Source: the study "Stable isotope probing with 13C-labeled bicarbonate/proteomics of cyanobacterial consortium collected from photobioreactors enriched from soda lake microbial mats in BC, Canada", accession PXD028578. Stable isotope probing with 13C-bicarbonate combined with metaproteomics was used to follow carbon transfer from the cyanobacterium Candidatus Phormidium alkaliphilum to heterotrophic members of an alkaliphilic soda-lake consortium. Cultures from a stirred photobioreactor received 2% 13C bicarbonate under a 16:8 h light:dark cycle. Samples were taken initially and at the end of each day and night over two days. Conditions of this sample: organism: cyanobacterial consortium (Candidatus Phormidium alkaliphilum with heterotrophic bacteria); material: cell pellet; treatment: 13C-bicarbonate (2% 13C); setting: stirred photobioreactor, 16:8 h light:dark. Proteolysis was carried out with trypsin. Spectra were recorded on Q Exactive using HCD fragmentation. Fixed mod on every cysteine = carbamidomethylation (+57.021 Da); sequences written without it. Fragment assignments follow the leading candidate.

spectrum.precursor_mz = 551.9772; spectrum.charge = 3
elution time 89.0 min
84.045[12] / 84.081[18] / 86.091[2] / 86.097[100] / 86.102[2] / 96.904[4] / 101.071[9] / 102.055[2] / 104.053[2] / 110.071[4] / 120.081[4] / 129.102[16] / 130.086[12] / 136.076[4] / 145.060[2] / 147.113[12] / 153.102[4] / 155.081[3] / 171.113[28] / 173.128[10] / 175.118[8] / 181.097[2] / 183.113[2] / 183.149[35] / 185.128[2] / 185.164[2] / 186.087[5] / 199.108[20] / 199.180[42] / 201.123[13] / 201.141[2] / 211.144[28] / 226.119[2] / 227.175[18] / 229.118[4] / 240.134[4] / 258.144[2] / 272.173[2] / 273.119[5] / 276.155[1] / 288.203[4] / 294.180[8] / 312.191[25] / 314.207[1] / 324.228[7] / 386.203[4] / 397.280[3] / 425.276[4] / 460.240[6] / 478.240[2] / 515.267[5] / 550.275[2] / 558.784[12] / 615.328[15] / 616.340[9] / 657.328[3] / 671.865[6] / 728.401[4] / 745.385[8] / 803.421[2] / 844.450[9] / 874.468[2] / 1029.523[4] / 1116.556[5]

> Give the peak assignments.
| m/z | ion |
|---|---|
| 84.045 | Imm-E-H2O |
| 84.081 | Imm-K-NH3 |
| 86.097 | Imm-L/I |
| 101.071 | Imm-Q |
| 102.055 | Imm-E |
| 129.102 | y1-H2O |
| 130.086 | y1-NH3 |
| 145.060 | int SG |
| 147.113 | y1 |
| 171.113 | a2 |
| 173.128 | int IS-CO |
| 181.097 | b2-H2O |
| 183.113 | int IS-H2O |
| 183.149 | int PL-CO |
| 186.087 | int GQ |
| 199.108 | b2 |
| 199.180 | int LI-CO |
| 201.123 | int IS |
| 211.144 | int PL |
| 227.175 | int LI |
| 229.118 | int VE |
| 258.144 | y2-H2O |
| 273.119 | int SGQ |
| 276.155 | y2 |
| 294.180 | b3-H2O |
| 312.191 | b3 |
| 314.207 | int IIS |
| 324.228 | int PLI |
| 386.203 | int ISGQ |
| 397.280 | a4 |
| 425.276 | b4 |
| 460.240 | y4 |
| 478.240 | y8-NH3 2+ |
| 515.267 | y9 2+ |
| 550.275 | y10-NH3 2+ |
| 558.784 | y10 2+ |
| 615.328 | y11 2+ |
| 616.340 | y5 |
| 671.865 | y12 2+ |
| 728.401 | y13 2+ |
| 745.385 | y6 |
| 844.450 | y7 |
| 1029.523 | y9 |
| 1116.556 | y10 |

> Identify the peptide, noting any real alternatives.
TPLIISGQVERPSEK
Confidence: 99%
Runners-up: none found

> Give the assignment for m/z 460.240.
m/z 460.240 = y4; the last 4 residues (PSEK), charge 1+.

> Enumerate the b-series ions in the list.
b2, b3 and b4.